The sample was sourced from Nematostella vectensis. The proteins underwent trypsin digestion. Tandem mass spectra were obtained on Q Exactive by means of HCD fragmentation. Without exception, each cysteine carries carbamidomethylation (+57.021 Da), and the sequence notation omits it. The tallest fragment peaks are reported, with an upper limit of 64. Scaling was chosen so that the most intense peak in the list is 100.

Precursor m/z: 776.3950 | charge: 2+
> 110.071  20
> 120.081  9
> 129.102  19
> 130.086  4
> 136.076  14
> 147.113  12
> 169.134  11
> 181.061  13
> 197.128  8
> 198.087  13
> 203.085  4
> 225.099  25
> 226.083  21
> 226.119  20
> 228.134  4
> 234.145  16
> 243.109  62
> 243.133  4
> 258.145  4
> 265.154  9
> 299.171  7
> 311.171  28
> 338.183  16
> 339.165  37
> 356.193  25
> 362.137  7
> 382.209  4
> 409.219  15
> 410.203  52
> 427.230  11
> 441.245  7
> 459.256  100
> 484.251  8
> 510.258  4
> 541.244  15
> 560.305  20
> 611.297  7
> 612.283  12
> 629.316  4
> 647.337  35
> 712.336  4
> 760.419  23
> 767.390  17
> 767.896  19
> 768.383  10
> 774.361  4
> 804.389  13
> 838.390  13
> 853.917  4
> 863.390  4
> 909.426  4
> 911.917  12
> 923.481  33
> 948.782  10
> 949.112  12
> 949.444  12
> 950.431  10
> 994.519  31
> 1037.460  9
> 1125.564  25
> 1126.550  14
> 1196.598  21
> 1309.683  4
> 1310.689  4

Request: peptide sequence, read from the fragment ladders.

The neutral mass calculated from the precursor m/z 776.3950 and charge 2+ is 1550.775 Da.

y series, reading in from the C-terminus, initial value water plus a proton (19.018):
y1 147.113: +128.095 = K
y2 234.145: +87.032 = S
y4 459.256: +225.111 = a mass that would fit P + Q
y5 560.305: +101.049 = T
y6 647.337: +87.032 = S
y7 760.419: +113.082 = L/I
y8 923.481: +163.062 = Y
y9 994.519: +71.038 = A
y10 1125.564: +131.045 = M
y11 1196.598: +71.034 = A
y12 1309.683: +113.085 = L/I
Intact peptide (MH+) less the final y ion: 242.10 = a mass that would fit N + Q

b series, N-terminal residue first, counted from a proton (1.007):
b2 243.109: +242.102 = a mass that would fit N + Q
b3 356.193: +113.084 = L/I
b4 427.230: +71.037 = A

From these steps alone: <242.102>LAMAYLST<225.111>SK. Mass does not tell L from I, so L stands for either.

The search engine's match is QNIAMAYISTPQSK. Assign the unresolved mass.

- QN: calculated 242.102, observed 242.102
- PQ: calculated 225.111, observed 225.111
Whole peptide: calculated 1550.776 Da, measured 1550.775.

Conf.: very strong
Ion assignments:
147.113: y1
234.145: y2
459.256: y4
560.305: y5
647.337: y6
760.419: y7
923.481: y8
994.519: y9
1125.564: y10
1196.598: y11
1309.683: y12
243.109: b2
356.193: b3
427.230: b4
129.102: y1-H2O
130.086: y1-NH3
441.245: y4-H2O
225.099: b2-H2O
226.083: b2-NH3
338.183: b3-H2O
339.165: b3-NH3
409.219: b4-H2O
410.203: b4-NH3
541.244: b5-NH3
611.297: b6-H2O
612.283: b6-NH3
774.361: b7-H2O
767.390: precursor-H2O^2+
203.085: int. AM
226.119: int. PQ
228.134: int. NI
299.171: int. NIA
136.076: imm. Y
767.896: precursor-H2O^2+ isotope
1310.689: y12 isotope